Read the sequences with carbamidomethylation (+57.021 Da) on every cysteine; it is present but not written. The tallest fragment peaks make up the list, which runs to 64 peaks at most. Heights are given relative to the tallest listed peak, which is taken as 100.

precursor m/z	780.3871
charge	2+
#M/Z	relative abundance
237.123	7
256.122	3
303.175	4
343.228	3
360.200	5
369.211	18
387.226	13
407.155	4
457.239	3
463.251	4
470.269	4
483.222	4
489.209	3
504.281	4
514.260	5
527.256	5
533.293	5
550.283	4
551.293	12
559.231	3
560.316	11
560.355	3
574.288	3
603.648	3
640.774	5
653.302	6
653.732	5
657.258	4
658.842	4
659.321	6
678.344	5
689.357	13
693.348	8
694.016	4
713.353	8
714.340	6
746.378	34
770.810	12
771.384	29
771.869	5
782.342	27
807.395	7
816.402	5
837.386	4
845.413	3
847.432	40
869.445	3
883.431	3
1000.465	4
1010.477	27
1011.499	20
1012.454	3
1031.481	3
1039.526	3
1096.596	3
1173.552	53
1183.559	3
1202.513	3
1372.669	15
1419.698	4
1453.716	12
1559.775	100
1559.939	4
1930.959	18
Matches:
- SVSLYYTGEK[Lactyl]GQR - moderate
Neutral mass: 1558.760 Da
Ions assigned: 303.18: y2+, 360.20: y3+, 560.32: y4+, 689.36: y5+, 746.38: y6+, 847.43: y7+, 1010.48: y8+, 1173.55: y9+, 387.23: b4+, 550.28: b5+, 713.35: b6+, 1000.47: b9+, 678.34: y11-H2O++, 369.21: b4-H2O+, 1183.56: b10-NH3+, 771.38: p-H2O++, 771.87: p-NH3++, 1559.78: p+

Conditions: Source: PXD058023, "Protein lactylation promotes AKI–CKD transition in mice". The analysed material came from Mus musculus. Conditions of this sample: material: kidney. Proteins were digested with trypsin. Run on timsTOF Pro. Charge deconvolution was applied to those fragments whose charge was readable.